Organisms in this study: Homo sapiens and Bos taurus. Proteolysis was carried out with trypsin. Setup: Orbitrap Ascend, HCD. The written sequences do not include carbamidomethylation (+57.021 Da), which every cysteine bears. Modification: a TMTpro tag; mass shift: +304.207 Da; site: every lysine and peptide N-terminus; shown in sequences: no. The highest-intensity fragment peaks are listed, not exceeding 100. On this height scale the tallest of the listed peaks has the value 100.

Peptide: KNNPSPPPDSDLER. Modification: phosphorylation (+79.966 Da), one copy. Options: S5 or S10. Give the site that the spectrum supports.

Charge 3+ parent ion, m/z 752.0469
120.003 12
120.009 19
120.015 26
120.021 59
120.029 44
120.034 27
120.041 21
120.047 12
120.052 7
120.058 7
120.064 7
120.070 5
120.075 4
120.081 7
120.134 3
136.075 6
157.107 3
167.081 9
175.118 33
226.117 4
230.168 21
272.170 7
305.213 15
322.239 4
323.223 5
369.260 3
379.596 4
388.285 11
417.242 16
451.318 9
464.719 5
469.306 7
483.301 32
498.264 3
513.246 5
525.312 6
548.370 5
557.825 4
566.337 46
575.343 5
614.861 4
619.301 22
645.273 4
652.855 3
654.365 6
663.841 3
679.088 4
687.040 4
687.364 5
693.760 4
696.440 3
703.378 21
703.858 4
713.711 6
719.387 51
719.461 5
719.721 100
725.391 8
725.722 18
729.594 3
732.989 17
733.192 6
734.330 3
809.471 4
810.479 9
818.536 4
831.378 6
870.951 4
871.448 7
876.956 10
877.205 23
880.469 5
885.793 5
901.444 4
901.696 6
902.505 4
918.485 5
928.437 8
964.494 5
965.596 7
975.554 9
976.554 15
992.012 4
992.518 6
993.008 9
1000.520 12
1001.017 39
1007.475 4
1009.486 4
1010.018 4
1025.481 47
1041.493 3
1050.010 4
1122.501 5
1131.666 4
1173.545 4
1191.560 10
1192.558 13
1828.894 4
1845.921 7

With the modification at S5, the peptide reads KNNPS(ph)PPPDSDLER. The signal assigned to y5 at 619.301, y8 at 928.437 and y9 at 1025.481 is compatible with S5 and not with S10.

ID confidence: 99%
Peak identities:
p-H3PO4^3 isotope 719.721
p-H3PO4^3 719.387
y9 1025.481
b5-H3PO4^2 566.337
y1 175.118
b3^2 483.301
y5 619.301
b7-H2O^2 703.378
y3 417.242
intact tag 305.213
y11-H3PO4 isotope 1192.558
y11-H3PO4 1191.560
y8 928.437
b3 965.596
y7 831.378
y9^2 513.246
y8^2 464.719
y9-H2O 1007.475
b6-H3PO4^2 614.861
b5-H3PO4 1131.666
b7-NH3^2 703.858
y11^2 645.273
y1-H2O 157.107
b1^2 369.260
y6 734.330